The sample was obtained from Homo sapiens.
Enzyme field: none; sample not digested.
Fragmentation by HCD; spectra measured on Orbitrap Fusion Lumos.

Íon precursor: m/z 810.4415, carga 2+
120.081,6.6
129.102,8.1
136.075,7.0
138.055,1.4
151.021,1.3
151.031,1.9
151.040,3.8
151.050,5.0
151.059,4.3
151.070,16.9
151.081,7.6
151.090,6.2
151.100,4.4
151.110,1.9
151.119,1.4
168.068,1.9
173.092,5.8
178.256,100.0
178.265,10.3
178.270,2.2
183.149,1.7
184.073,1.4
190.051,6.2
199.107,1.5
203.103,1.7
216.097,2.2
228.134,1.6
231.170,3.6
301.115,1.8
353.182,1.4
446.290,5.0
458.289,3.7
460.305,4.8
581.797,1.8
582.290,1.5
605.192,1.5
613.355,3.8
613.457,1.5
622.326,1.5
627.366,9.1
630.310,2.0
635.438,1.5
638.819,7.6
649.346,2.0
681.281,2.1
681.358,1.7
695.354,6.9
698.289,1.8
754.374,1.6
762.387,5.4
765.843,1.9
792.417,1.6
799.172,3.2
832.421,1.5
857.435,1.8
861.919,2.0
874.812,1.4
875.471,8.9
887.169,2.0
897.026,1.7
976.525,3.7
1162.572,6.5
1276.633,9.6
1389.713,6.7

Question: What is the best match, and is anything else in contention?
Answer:
#1 SQNRIYLTADNLVL | 99%

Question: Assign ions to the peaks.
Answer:
136.08	immonium Y
216.10	b2
231.17	y2
301.12	int(ADN)
458.29	y4
581.80	b10^2
582.29	b5-17
630.31	b11-17^2
638.82	b11^2
695.35	b12^2
762.39	b6
875.47	b7
976.53	b8
1162.57	b10
1276.63	b11
1389.71	b12